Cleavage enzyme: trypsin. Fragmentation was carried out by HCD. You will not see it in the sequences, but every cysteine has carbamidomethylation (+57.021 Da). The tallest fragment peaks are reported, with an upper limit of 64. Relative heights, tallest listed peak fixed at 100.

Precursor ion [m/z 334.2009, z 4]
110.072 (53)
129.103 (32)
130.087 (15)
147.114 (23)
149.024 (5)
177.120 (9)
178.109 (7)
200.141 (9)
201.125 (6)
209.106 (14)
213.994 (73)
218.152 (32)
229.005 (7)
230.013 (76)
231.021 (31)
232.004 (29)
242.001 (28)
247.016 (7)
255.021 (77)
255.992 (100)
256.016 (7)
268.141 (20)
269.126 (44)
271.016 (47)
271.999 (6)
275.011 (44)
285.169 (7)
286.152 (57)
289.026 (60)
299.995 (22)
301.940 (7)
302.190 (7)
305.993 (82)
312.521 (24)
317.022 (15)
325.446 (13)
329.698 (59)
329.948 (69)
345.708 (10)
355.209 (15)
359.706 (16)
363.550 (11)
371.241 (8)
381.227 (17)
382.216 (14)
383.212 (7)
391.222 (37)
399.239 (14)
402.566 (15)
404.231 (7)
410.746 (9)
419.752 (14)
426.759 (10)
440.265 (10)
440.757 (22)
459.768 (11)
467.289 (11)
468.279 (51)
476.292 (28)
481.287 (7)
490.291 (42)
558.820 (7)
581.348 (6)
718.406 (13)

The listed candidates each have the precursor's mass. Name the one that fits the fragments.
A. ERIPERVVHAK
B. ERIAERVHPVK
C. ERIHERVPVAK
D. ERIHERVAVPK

A fits best. The b and y ion matches total 13 for A, 5 for B, 7 for C and 5 for D.

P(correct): 0.99
Interpreted peaks:
imm(H)	110.07
y1-18	129.10
y1-17	130.09
y1	147.11
y3(2+)	178.11
y2-18	200.14
y2-17	201.13
y2	218.15
b2-18	268.14
b2-17	269.13
b2	286.15
y10(4+)	301.94
y10(4+) 13C	302.19
y8(3+)	312.52
parent-18(4+)	329.70
parent-18(4+) 13C	329.95
y3	355.21
a3	371.24
b3-18	381.23
b3-17	382.22
b6(2+)	391.22
b3	399.24
y7-18(2+)	410.75
y7(2+)	419.75
b7(2+)	440.76
y8-17(2+)	459.77
y8(2+)	468.28
b8-18(2+)	481.29
b8(2+)	490.29
b9(2+)	558.82
int PERVV	581.35
int PERVVH	718.41